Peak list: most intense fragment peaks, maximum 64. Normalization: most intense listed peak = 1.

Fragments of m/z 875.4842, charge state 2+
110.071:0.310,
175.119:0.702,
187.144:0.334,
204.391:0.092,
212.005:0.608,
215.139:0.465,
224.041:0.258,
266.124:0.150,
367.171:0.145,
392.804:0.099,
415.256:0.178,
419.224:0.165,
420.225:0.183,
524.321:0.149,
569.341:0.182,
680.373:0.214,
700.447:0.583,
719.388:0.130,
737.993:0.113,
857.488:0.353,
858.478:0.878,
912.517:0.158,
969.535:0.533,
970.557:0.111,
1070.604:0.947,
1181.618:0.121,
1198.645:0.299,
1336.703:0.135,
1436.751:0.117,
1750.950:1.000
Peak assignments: 175.119 y1 +R | 700.447 y6 | 912.517 y8 +PD | 969.535 y9 +G | 1070.604 y10 +T | 1198.645 y11 +Q | 1436.751 y13 +TH | 215.139 b2 +TL | 415.256 b4 +VT | 680.373 b6 +HQ | 1181.618 y11-NH3 | 187.144 a2 | 266.124 internal HQ | 367.171 internal THQ | 110.071 Imm-H
Putative peptide: TLVTHQTGPDGQVIKR, very high, 99%
Mods: none; Formula: C75H128N24O24; Matched intensity: 54%; Bond coverage: 9 of 15; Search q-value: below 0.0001; Protein: Succinate--CoA ligase [ADP-forming] subunit beta (sucC, P80886); Protein's organism: Bacillus subtilis; Measured neutral mass: 1748.954 Da; Order not fixed by the main ion series: T1-L2, P9-D10, G11-K15

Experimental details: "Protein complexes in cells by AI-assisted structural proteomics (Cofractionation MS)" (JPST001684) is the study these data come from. Taxonomy: Bacillus subtilis subsp. subtilis str. 168. Recorded for this sample: strain: 168. Digestion was done with trypsin. These spectra were measured on Q Exactive.